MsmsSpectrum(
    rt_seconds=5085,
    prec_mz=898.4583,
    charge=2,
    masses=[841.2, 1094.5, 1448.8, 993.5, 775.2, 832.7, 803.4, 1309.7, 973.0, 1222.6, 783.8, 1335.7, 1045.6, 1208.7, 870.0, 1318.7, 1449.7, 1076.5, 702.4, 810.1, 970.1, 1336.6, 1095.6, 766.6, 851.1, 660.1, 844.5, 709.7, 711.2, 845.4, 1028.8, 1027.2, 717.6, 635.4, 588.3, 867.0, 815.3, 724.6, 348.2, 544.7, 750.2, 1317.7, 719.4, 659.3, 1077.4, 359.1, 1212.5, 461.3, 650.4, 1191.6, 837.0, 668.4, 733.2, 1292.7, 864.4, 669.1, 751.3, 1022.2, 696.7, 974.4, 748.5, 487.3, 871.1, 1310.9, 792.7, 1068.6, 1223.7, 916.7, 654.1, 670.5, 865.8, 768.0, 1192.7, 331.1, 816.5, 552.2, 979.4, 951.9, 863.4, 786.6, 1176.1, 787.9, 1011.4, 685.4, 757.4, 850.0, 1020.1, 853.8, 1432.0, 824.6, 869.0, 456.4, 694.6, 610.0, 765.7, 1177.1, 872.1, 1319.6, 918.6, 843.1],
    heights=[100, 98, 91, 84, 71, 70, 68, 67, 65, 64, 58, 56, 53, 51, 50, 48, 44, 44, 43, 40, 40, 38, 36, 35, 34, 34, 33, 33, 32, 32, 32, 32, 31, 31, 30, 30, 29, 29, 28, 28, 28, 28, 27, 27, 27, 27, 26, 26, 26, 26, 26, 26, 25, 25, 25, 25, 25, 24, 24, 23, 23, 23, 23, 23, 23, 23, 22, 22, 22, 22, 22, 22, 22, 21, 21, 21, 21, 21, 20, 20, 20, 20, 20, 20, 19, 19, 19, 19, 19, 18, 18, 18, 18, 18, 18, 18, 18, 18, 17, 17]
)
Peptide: DDGAKTYELTKIITNN (very strong)
Modifications: none
Chemical formula: C77H126N20O29
Monoisotopic mass: 1794.9000 Da
Precursor error: +1.2 ppm
Backbone bonds with an ion: 11 of 15
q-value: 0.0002
Protein: Uncharacterized protein C12C2.04 (SPBC12C2.04, Q09745)
Order taken from the database: D2-A4, T14-N16
Interpreted peaks: 331.1 -> a4 or y3-NH3; 348.2 -> y3; 359.1 -> b4; 461.3 -> y4; 487.3 -> b5; 588.3 -> b6; 685.4 -> y6-NH3; 702.4 -> y6; 719.4 -> y12++; 733.2 -> b7-H2O; 751.3 -> b7; 803.4 -> y7; 841.2 -> y15++; 863.4 -> b8-NH3; 916.7 -> y8; 993.5 -> b9; 1045.6 -> y9; 1076.5 -> b10-H2O; 1077.4 -> b10-H2O iso1; 1094.5 -> b10; 1095.6 -> b10 iso1; 1191.6 -> y10-NH3; 1192.7 -> y10-NH3 iso1; 1208.7 -> y10; 1222.6 -> b11; 1223.7 -> b11 iso1; 1292.7 -> y11-NH3; 1309.7 -> y11; 1317.7 -> b12-H2O; 1335.7 -> b12; 1336.6 -> b12 iso1; 1448.8 -> b13; 1449.7 -> b13 iso1

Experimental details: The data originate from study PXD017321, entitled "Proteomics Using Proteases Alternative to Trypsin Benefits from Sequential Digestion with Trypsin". The material is from Schizosaccharomyces pombe OY26. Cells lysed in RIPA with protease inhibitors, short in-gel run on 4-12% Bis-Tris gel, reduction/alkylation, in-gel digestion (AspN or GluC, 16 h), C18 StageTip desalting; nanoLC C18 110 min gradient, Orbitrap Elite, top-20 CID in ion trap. Experimental condition: strain: oy26; material: whole cell lysate; extract: in-gel digest with AspN. Digested with Asp-N. Acquired on LTQ Orbitrap Elite with CID. Fragment tolerance: 0.5 m/z.